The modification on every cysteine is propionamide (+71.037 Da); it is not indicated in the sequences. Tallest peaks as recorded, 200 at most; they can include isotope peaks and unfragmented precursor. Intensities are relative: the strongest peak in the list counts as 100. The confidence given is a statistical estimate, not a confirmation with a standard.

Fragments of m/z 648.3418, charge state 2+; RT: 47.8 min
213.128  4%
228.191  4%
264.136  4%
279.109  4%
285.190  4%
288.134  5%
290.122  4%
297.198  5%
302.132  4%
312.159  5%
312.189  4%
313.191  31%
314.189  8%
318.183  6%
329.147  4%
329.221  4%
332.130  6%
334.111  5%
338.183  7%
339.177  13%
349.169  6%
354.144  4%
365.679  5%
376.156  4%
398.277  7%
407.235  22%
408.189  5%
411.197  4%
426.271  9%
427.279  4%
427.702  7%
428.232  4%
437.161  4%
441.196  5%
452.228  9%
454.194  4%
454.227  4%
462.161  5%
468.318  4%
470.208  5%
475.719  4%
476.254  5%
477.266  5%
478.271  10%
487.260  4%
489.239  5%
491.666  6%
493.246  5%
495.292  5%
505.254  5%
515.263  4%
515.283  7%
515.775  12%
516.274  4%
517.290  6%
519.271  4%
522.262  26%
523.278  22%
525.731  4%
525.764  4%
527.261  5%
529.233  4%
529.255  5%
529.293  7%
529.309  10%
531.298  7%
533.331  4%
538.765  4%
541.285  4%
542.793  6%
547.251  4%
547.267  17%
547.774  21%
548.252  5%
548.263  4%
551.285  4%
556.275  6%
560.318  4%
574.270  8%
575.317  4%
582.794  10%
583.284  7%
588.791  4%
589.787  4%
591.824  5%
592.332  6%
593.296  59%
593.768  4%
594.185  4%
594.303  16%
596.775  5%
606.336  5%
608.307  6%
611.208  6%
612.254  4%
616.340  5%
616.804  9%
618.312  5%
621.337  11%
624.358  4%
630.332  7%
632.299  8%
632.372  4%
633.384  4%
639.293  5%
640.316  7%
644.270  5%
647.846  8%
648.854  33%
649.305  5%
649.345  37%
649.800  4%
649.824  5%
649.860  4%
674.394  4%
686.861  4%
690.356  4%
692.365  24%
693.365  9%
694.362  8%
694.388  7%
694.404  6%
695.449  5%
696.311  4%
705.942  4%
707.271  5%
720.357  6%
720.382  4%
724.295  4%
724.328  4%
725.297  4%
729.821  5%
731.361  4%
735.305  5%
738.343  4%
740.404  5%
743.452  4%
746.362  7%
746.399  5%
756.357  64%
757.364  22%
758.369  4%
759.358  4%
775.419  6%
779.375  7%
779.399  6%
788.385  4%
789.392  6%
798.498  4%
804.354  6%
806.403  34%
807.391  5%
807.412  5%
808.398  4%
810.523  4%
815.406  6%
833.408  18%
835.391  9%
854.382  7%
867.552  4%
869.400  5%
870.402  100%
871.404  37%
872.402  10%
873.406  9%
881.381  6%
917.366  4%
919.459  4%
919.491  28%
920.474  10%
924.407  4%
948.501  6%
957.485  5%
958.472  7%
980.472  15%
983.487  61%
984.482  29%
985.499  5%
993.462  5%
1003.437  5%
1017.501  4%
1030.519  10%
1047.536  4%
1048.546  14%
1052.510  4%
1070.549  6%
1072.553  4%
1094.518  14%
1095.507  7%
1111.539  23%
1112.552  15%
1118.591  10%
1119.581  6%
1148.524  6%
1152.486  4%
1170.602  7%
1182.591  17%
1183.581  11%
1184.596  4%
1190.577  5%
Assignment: IAQLNYADM(ox)LK (confidence 0.99)
Modifications: oxidation on M9
Calculated monoisotopic mass: 1294.6591 Da
Precursor mass error: +7.7 ppm
Bonds covered: 8 of 10
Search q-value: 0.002
From protein: Cytoplasmic dynein 1 heavy chain 1 (DYNC1H1, Q14204)
Location: 3397-3407
Taxon: Homo sapiens
Cleavage: one end was not made by the enzyme
Assigned peaks: 285.190: a(3), 313.191: b(3), 376.156: int(DM(ox)L), 398.277: a(4), 407.235: y(3), 426.271: b(4), 522.262: y(4), 523.278: b(5)-NH3, 547.267: y(9)-H2O²⁺, 556.275: y(9)²⁺, 582.794: y(10)-H2O²⁺, 583.284: y(10)-NH3²⁺, 593.296: y(5), 594.303: y(5) iso1, 616.340: p-CH4SO²⁺, 692.365: y(6)-CH4SO, 693.365: y(6)-CH4SO iso1, 694.362: y(6)-CH4SO iso2, 738.343: y(6)-H2O, 756.357: y(6), 757.364: y(6) iso1, 758.369: y(6) iso2, 806.403: y(7)-CH4SO, 807.412: y(7)-CH4SO iso1, 870.402: y(7), 871.404: y(7) iso1, 872.402: y(7) iso2, 873.406: y(7) iso3, 919.491: y(8)-CH4SO, 983.487: y(8), 984.482: y(8) iso1, 1094.518: y(9)-NH3, 1111.539: y(9), 1112.552: y(9) iso1, 1118.591: y(10)-CH4SO, 1182.591: y(10)

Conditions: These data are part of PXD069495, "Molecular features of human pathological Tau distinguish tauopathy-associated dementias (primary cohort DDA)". The sample is from Homo sapiens. Experimental condition: material: cerebral cortex; clinical group: chronic traumatic encephalopathy; extract: sarkosyl-insoluble fraction. Proteins were subjected to digestion with trypsin. Source instrument: timsTOF Pro.